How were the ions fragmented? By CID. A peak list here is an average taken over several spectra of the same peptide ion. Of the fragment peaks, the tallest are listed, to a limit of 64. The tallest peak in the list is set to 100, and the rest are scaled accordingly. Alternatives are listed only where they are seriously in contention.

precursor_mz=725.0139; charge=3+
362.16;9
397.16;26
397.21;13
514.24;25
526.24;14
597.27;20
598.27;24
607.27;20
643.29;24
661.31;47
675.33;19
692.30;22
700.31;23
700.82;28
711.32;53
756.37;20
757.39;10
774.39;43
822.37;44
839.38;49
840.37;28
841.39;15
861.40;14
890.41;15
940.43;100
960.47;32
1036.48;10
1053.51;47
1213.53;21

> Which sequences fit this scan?
EAVDVFIWC(cam)LTQNAESYK
Estimated probability: 99%

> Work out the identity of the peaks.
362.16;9 [internal DVF]
397.16;26 [b4-H2O+]
397.21;13 [y3+]
514.24;25 [b5+]
526.24;14 [y4+]
597.27;20 [y5+]
598.27;24 [y10-H2O++]
607.27;20 [y10++]
643.29;24 [b6-H2O+]
661.31;47 [b6+]
675.33;19 [unassigned]
692.30;22 [unassigned]
700.31;23 [y11++]
700.82;28 [y11++ iso1]
711.32;53 [y6+]
756.37;20 [b7-H2O+]
757.39;10 [b7-H2O+ iso1]
774.39;43 [b7+]
822.37;44 [y7-NH3+]
839.38;49 [y7+]
840.37;28 [y7+ iso1]
841.39;15 [unassigned]
861.40;14 [unassigned]
890.41;15 [unassigned]
940.43;100 [y8+]
960.47;32 [b8+]
1036.48;10 [y9-NH3+]
1053.51;47 [y9+]
1213.53;21 [y10+]

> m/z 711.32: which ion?
m/z 711.32 is labelled y6+, which refers to the last 6 residues (NAESYK), charge 1+.

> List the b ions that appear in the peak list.
b5, b6, b7 and b8.

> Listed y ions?
y3, y4, y5, y6, y7, y8, y9, y10 and y11.

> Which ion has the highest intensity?
It is y8+ at m/z 940.43: the last 8 residues (TQNAESYK), charge 1+.